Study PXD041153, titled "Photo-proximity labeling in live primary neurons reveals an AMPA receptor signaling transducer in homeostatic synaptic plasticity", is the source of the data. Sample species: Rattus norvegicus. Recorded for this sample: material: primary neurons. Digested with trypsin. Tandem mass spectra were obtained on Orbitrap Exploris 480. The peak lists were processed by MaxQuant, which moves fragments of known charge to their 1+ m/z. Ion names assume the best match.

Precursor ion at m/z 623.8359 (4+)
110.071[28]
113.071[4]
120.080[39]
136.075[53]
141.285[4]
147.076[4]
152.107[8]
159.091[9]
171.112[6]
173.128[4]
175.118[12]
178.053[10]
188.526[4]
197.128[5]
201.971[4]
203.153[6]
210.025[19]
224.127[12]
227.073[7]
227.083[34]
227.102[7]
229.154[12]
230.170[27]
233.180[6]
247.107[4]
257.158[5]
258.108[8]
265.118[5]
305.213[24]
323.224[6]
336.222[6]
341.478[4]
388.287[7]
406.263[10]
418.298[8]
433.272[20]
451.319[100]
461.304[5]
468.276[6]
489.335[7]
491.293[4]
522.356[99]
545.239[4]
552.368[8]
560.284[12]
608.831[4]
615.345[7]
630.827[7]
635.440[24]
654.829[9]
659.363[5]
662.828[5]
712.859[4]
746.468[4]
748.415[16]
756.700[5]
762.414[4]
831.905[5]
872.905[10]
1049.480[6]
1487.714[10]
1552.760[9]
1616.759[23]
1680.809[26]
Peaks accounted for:
451.319 → y1
522.356 → y2
635.440 → y3
406.263 → b1
748.415 → b4
662.828 → b8 2+
1487.714 → b9
1616.759 → b10
872.905 → b11 2+
258.108 → internal QE
136.075 → imm. Y
305.213 → tag ion
Interpretation: [+304.2071]-TLNDM[+31.9898]RQEYEQLIAK[+304.2071]
Confidence: 85%
PTMs: a TMTpro tag on the N-terminus, dioxidation on M5 and a TMTpro tag on K15
Bonds covered: 9 of 14
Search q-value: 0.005
Source protein: Keratin, type I cytoskeletal 9 (KRT9, P35527)
Species: Homo sapiens
Neutral mass: 2491.314 Da
Stretches of unproven order: L2-D4, M5-E8